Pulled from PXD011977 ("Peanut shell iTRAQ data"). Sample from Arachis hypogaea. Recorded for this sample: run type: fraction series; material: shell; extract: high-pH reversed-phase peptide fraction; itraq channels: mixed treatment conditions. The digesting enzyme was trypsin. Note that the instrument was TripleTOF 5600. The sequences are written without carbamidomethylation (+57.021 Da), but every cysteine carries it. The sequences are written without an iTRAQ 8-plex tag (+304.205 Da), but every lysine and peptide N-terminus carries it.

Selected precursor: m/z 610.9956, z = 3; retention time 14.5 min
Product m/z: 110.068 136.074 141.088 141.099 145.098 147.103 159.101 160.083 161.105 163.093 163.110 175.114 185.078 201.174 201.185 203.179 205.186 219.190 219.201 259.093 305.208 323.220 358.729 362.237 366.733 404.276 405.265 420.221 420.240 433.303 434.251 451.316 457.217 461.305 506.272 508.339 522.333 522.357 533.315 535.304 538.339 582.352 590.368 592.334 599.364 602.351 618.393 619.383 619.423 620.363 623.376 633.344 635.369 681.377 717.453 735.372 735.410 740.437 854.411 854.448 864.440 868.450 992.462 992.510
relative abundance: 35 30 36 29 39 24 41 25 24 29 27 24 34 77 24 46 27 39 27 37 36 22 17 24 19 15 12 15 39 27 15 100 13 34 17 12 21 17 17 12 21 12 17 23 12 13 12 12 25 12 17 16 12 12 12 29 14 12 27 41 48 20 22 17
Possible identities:
* DLSDEQVASMK: confident, 99%
Mods: only the fixed ones; Chemical formula: C63[13C]14H131N19[15N]2O27S; Share of listed intensity explained: 19%; Cleavages seen: 8 of 10; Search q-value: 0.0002; Protein match: EF-hand domain-containing protein (Ahy_A05g025851, A0A444Z8W2); Residues: 4-14; Organism: Arachis hypogaea; Neutral mass: 1829.965 Da
Interpreted peaks: 420.240 is b1; 433.303 is y1-H2O; 451.316 is y1; 533.315 is b2; 582.352 is y2; 602.351 is b3-H2O; 620.363 is b3; 735.372 is b4; 740.437 is y4; 864.440 is b5